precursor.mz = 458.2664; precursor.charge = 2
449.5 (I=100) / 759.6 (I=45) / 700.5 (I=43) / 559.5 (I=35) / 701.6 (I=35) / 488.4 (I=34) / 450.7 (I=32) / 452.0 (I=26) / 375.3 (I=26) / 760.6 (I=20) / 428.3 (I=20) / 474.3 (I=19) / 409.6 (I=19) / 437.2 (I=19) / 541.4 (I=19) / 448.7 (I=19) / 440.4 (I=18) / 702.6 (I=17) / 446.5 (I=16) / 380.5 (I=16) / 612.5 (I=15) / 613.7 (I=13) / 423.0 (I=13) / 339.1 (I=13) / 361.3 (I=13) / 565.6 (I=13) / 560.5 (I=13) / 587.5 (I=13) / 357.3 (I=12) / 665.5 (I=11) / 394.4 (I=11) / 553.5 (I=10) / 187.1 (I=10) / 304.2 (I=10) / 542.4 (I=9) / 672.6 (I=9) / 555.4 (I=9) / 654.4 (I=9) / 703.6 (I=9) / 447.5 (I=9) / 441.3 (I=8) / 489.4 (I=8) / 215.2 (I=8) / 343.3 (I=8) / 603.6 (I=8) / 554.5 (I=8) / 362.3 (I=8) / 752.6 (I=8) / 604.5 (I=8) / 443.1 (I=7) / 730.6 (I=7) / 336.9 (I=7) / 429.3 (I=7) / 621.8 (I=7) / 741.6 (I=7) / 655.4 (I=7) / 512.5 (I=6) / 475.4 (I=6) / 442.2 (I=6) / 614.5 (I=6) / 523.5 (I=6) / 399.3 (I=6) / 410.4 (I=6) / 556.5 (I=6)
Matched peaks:
  304.2 y2 +ER
  375.3 y3 +A
  488.4 y4 +L
  559.5 y5 +A
  672.6 y6 +L
  336.9 y6++
  759.6 y7 +S
  380.5 y7++
  428.3 b5
  612.5 b7 +LA
  523.5 b6-H2O
  357.3 b4 or y3-H2O
  541.4 b6 or y5-H2O
  449.5 parent-H2O++
  429.3 b5 M+1
  489.4 y4 M+1
  560.5 y5 M+1
  760.6 y7 M+1
What it could be:
  GVSLALAER [0.99]
PTMs: none
Chemical formula: C39H70N12O13
Mass error: -0.3 ppm
Intensity explained: 41%
Backbone bonds with an ion: 6 of 8
Measured neutral mass: 914.518 Da
Order not shown by the fragments: G1-V2, E8-R9

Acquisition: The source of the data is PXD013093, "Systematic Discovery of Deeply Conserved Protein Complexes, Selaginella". In terms of species, the sample is from Selaginella moellendorffii. Sample conditions: run type: fraction series; material: green tissue; extract: native protein extract, size exclusion chromatography; fraction: SEC fraction 05. Digestion: trypsin. The measurements were made on Orbitrap Fusion Lumos. Fragment masses are of low resolution, good to about 0.5 m/z.